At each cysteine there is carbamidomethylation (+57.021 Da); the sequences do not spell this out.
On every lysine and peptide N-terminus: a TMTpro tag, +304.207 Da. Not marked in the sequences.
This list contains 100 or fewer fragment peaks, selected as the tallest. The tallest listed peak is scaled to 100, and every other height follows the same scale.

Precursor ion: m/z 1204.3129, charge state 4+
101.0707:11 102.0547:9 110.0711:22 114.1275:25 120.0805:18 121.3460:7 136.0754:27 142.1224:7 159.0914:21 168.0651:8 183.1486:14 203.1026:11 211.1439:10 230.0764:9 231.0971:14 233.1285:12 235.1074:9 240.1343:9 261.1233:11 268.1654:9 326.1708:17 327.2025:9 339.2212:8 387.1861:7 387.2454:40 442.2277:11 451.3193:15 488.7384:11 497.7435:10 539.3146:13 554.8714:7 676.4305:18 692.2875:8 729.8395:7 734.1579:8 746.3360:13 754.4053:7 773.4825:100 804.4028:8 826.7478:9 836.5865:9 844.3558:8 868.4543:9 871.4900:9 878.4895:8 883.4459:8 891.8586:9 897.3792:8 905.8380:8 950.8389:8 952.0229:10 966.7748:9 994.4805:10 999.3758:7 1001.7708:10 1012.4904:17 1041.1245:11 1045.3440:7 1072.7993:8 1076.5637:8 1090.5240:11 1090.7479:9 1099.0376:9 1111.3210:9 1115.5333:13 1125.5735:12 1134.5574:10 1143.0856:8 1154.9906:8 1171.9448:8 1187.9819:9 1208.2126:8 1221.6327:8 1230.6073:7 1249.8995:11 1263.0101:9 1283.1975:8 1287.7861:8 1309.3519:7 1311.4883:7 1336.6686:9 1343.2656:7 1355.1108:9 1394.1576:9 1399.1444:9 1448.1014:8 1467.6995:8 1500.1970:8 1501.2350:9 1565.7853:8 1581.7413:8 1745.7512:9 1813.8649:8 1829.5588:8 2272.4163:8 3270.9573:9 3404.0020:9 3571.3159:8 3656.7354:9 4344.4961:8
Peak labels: y1 +K = 451.3193; y3 +PQ = 676.4305; y4 +P = 773.4825; y4²⁺ = 387.2454; y15²⁺ = 1099.0376; y16²⁺ +A = 1134.5574; b2 +AY = 539.3146; b4 +SQ = 754.4053; b5 +E = 883.4459; b6 +E = 1012.4904; b7 +I = 1125.5735; y15-NH3²⁺ = 1090.5240; b6-H2O = 994.4805; b9-H3PO4 = 1336.6686; int(GDTL) = 387.1861; Q immonium = 101.0707; E immonium = 102.0547; H immonium = 110.0711; F immonium = 120.0805; Y immonium = 136.0754
First choice: AYSQEEIT[Phospho]QGFEETGDTLYAPY[Phospho]STHFQLQNQPPQK (toss-up, 45%) or AYSQEEITQGFEETGDTLY[Phospho]APY[Phospho]STHFQLQNQPPQK (long shot, 25%)
Measured neutral mass: 4813.222 Da

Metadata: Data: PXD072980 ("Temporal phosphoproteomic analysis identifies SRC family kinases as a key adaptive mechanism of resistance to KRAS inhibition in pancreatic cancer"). Source organism: Homo sapiens. The sample: strain: Panc 04.03; material: pancreatic cancer cells. Proteolysis was carried out with trypsin. Mass spectrometer: Orbitrap Exploris 480. Fragmentation method: HCD.